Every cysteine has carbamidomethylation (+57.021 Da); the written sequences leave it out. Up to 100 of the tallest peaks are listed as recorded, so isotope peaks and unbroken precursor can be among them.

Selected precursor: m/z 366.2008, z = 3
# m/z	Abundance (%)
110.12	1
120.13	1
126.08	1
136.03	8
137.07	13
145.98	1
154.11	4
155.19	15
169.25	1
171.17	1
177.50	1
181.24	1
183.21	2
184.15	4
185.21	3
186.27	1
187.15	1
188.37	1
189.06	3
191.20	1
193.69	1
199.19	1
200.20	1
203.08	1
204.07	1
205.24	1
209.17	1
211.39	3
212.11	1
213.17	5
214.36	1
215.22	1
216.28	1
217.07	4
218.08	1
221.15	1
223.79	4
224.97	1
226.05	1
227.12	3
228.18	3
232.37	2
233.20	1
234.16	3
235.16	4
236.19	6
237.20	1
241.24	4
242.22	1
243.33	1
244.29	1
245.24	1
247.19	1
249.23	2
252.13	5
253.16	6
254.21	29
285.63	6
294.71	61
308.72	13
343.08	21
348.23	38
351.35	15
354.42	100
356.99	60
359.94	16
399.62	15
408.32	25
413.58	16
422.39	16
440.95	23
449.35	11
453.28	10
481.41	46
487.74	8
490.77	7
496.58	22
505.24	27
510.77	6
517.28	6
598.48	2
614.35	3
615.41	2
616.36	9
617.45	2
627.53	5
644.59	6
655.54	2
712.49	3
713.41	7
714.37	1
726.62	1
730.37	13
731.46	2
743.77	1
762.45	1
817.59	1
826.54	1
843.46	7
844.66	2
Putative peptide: SEHVYNLVK(+8) (secure, 99%)
Modified residues: a heavy SILAC label on K9; Molecular formula: C43[13C]6H77N11[15N]2O15; Calculated monoisotopic mass: 1095.5804 Da; Explained intensity: 39%; Bonds covered: 7 of 8; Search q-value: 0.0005; Organism: Staphylococcus aureus; Residues the ladder does not order: H3-V4
Fragment annotation: 356.99 is b6-18^2+, 481.41 is y4, 254.21 is y2, 505.24 is y8^2+, 440.95 is y7^2+, 496.58 is y8-18^2+, 422.39 is b7^2+, 155.19 is y1, 730.37 is b6, 308.72 is b5^2+, 453.28 is b4, 616.36 is b5, 843.46 is b7, 644.59 is y5, 241.24 is y4^2+, 217.07 is b2, 189.06 is a2, 227.12 is b4^2+, 731.46 is b6 iso1, 617.45 is b5 iso1

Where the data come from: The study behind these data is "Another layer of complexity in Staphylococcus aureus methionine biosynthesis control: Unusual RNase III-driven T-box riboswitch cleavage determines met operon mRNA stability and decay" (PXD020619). The sample was prepared from Staphylococcus aureus subsp. aureus str. Newman. The sample: strain: Newman; material: cells; medium: chemically defined medium without methionine; treatment: methionine addition after methionine deprivation; dose: 10 mM methionine. The proteins had been digested by trypsin. Fragment tolerance: 0.5 m/z.